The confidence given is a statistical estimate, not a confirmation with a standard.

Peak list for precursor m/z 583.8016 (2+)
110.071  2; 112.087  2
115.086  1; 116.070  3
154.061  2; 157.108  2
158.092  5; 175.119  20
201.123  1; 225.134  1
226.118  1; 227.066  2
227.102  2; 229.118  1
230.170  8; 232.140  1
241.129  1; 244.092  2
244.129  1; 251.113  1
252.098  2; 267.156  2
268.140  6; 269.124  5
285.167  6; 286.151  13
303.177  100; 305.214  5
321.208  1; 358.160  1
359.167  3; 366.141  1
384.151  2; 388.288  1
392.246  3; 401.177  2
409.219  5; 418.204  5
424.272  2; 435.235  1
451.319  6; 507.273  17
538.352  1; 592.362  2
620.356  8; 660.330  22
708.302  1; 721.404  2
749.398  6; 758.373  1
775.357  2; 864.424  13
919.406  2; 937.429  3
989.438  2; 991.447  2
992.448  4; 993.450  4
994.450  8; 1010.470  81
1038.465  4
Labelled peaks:
* 175.119 = y1+
* 303.177 = y2+
* 418.204 = y3+
* 660.330 = y5+
* 775.357 = y6+
* 392.246 = b1+
* 507.273 = b2+
* 620.356 = b3+
* 749.398 = b4+
* 864.424 = b5+
* 157.108 = y1-H2O+
* 158.092 = y1-NH3+
* 285.167 = y2-H2O+
* 286.151 = y2-NH3+
* 401.177 = y3-NH3+
* 592.362 = a3+
* 721.404 = a4+
* 201.123 = DL-CO internal
* 229.118 = DL internal
* 244.092 = DQ internal
* 358.160 = DLE internal
* 112.087 = imm R-NH3
* 305.214 = whole tag
Potential peptides:
1. (+304.21)-SDLEDQR (99%)
Mods: a TMTpro tag on the N-terminus; Precursor error: -1.1 ppm; Matched intensity: 58%; Backbone bonds with an ion: 6 of 6; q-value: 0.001; From protein: Ras-related protein Rab-27A (Rab27a, Q9ERI2); Organism: Mus musculus; Neutral mass: 1165.589 Da; Order taken from the database: none

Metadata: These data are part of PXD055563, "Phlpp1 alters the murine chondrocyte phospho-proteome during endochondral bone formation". Species of origin: Mus musculus. Sample conditions: material: chondrocytes; extract: total protein (unenriched); fraction: 05. The peptides come from proteins digested with trypsin. The experiment used Orbitrap Fusion Lumos as its mass spectrometer.